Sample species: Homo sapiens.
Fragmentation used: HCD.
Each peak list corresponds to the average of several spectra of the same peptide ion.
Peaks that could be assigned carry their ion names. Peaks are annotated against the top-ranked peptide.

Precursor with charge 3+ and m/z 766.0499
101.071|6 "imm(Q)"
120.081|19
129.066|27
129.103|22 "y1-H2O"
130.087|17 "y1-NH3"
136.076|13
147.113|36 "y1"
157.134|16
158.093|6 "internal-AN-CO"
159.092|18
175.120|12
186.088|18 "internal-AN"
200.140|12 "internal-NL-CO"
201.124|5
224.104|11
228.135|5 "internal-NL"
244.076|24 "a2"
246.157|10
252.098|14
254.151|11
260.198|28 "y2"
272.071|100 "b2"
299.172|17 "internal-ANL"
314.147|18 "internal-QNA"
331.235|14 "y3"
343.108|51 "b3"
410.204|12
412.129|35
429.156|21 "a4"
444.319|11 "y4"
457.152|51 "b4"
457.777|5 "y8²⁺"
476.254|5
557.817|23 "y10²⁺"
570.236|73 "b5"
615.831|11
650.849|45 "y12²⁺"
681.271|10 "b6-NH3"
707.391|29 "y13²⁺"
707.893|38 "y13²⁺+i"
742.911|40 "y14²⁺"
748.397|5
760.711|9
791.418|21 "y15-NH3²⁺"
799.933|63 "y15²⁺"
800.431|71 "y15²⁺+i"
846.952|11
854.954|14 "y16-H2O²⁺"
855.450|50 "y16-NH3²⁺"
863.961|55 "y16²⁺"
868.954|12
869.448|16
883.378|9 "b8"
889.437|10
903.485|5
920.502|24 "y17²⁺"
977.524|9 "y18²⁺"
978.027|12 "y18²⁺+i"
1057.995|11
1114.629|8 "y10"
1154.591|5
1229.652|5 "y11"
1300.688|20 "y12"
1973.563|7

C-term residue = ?
The residue is lysine (K).

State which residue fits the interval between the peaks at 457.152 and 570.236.
gap=113.084; residue=leucine or isoleucine (L/I); residue mass=113.084

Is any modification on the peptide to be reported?
Yes. Mods: cyclisation to pyroglutamate on Q1 and carbamidomethylation on C2.

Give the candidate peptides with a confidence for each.
Q[-17.0265]C[+57.0215]ANLQNAIADAEQRGELALK - 0.99